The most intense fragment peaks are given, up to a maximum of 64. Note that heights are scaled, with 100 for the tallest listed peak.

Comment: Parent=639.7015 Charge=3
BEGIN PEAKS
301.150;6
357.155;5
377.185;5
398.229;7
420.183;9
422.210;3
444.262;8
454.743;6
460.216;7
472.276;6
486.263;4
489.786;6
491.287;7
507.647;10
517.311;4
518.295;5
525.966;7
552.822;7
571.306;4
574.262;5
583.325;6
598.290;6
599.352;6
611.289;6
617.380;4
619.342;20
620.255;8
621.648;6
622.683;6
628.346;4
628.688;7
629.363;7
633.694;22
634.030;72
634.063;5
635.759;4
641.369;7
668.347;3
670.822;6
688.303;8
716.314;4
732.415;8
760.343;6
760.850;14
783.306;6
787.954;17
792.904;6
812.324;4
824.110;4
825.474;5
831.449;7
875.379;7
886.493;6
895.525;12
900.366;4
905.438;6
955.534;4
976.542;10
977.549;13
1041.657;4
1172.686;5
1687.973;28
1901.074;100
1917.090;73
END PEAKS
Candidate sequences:
* QTLIDNKKPFITLSGNK (99%)
Mods: none
Formula: C86H145N23O26
Mass error: +5.0 ppm
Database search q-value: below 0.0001
From protein: Nicotinamide-nucleotide adenylyltransferase, NadR type (SAMN05444388_101345, A0A1M5GBS0)
Position in protein: 153-169
Protein's organism: Flavobacterium johnsoniae
Precursor neutral mass: 1916.083 Da
Stretches of unproven order: Q1-T2, I4-D5, N6-K7, P9-F10, L13-K17
Fragment matches: y3-NH3 (301.150); b7-H2O²⁺ (398.229); internal-DNKK (486.263); y5 (518.295); y10²⁺ (552.822); b5 (571.306); y6 (619.342); parent-H2O³⁺ (633.694); parent-NH3³⁺ (634.030); b11-NH3²⁺ (641.369); y7 (732.415); y14²⁺ (787.954); y16-NH3²⁺ (886.493); y9 (976.542); y15 (1687.973)

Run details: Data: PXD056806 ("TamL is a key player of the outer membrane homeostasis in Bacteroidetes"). Organism(s): Flavobacterium johnsoniae. Conditions of this sample: medium: CYE medium. The protease here was trypsin. Instrument for these spectra: timsTOF Pro.